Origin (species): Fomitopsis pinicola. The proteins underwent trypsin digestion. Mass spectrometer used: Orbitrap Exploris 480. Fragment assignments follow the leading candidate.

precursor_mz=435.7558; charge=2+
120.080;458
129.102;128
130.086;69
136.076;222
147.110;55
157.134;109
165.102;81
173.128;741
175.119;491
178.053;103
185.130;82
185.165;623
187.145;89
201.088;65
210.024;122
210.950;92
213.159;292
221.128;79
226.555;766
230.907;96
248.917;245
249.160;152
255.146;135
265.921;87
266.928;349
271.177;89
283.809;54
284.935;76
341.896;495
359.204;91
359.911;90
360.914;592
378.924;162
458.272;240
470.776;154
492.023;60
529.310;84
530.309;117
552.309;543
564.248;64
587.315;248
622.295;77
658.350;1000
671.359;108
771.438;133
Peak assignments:
- 175.119: y1 +R
- 359.204: y3 +SP
- 458.272: y4 +V
- 587.315: y5 +E
- 658.350: y6 +A
- 771.438: y7 +L
- 213.159: b2 +VL
- 255.146: y2-NH3
- 221.128: y4-NH3++
- 185.165: a2
What it could be:
  VLAEVSPR, probability 99%
Theoretical neutral mass: 869.4971 Da; Intensity explained: 33%; Backbone bonds with an ion: 6 of 7; Residues the ladder does not order: S6-P7